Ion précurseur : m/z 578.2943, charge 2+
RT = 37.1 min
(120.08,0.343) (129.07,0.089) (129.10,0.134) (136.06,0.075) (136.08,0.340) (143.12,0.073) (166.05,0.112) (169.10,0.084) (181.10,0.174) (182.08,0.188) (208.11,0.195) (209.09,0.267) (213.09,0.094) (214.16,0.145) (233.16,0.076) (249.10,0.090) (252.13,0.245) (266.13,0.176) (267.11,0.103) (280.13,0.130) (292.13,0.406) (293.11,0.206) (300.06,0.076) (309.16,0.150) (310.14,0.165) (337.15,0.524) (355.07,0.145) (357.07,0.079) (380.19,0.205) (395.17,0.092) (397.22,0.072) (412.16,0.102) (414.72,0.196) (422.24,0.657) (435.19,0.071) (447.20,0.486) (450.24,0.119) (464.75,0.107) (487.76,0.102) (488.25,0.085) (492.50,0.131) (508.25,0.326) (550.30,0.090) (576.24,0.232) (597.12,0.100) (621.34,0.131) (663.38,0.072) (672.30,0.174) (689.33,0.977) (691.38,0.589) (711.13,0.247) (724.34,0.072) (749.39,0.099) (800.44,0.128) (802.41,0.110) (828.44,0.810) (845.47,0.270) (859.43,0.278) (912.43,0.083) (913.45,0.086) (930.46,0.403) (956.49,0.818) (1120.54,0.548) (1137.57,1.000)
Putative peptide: QPAGILEHQY
Match confidence: almost certain
Modified residues: none
Mass error: +1.8 ppm
Bond coverage: 8 of 9
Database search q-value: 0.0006
Taxon: Homo sapiens
Precursor neutral mass: 1154.574 Da
Order not shown by the fragments: Q1-P2
Fragment matches:
689.33 y5
956.49 b9-H2O
828.44 b8-H2O
691.38 b7-H2O
337.15 b4-NH3
447.20 y3
292.13 y2-H2O
930.46 y8
136.08 imm Y
859.43 y7
209.09 b2-NH3
576.24 y4
293.11 y2-NH3
380.19 internal LEH
414.72 b8-H2O²⁺
208.11 b2-H2O
182.08 y1
266.13 internal HQ
672.30 y5-NH3
310.14 y2
280.13 b3-NH3
450.24 b5-NH3
802.41 y6
267.11 internal EH
487.76 b9²⁺
395.17 internal EHQ
249.10 internal EH-H2O
129.07 internal AG
913.45 y8-NH3
169.10 internal PA

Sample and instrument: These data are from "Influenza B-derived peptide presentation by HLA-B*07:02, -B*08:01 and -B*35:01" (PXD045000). This sample is of Homo sapiens origin. Recorded for this sample: strain: C1R.B*35:01; material: B-lymphoblastoid cells; genotype: transfected with HLA-B*35:01; treatment: uninfected; extract: HLA class I peptides immunopurified with W6/32 antibody; fraction: pool 5. No digest: the peptides were measured without adding a protease. The experiment used Q Exactive as its mass spectrometer.